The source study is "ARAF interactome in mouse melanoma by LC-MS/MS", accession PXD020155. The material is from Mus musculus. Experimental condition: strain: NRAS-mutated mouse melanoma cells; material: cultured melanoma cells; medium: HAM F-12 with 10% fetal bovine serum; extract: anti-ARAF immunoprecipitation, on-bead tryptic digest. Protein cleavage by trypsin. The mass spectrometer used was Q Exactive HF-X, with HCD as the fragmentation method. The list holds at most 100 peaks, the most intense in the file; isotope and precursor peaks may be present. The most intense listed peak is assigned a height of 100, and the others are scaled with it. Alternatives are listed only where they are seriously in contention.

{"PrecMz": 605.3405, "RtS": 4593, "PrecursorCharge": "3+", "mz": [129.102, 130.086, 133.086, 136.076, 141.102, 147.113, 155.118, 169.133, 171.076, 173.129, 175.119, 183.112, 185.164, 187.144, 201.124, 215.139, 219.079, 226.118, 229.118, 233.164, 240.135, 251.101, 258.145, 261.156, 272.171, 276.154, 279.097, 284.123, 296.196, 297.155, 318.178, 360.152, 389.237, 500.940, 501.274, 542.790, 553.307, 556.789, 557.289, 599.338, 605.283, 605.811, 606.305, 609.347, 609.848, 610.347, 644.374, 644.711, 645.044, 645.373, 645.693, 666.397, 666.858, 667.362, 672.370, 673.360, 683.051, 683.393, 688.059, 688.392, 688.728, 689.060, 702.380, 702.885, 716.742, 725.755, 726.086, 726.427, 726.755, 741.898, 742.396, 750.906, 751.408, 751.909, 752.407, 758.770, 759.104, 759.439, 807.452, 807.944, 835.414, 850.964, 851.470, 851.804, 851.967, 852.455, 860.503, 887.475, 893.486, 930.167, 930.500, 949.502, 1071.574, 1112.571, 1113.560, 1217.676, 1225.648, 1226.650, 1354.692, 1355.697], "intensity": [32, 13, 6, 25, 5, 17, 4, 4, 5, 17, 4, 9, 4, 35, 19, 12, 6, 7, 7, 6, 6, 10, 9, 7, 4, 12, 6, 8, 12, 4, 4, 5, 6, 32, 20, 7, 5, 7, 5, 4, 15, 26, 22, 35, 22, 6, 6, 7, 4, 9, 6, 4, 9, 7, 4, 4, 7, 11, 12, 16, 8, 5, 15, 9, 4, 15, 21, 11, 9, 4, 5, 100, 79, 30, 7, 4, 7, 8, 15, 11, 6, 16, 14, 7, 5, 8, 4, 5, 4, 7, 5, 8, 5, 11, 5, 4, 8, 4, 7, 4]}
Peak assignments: y1-18 at 129.102; y1-17 at 130.086; imm. Y at 136.076; y1 at 147.113; a2 at 173.129; b2-18 at 183.112; b2 at 201.124; internal DI at 229.118; y2-18 at 258.145; y2 at 276.154; internal PAD at 284.123; b3-18 at 296.196; y3 at 389.237; y13^3 at 500.940; y13^3 isotope at 501.274; internal PADIR at 553.307; p-18^3 at 599.338; y10^2 at 609.347; y10^2 isotope at 609.848; y10^2 2nd isotope at 610.347; internal PADIRL at 666.397; y11^2 at 666.858; y11^2 isotope at 667.362; y12^2 at 702.380; y12^2 isotope at 702.885; y13-18^2 at 741.898; y13-17^2 at 742.396; y13^2 at 750.906; y13^2 isotope at 751.408; y13^2 2nd isotope at 751.909; y13^2 3rd isotope at 752.407; y14^2 at 807.452; y7 at 835.414; y15^2 at 850.964; y15^2 isotope at 851.470; y15^2 2nd isotope at 851.967; y10 at 1217.676
Hits: {"LSLPADIRLPEGYLEK": 0.99}
Monoisotopic mass: 1812.9985 Da | Mass error: +0.6 ppm | Cleavages seen: 10 of 15 | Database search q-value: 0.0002 | Residues the ladder does not order: I7-L9, P10-Y13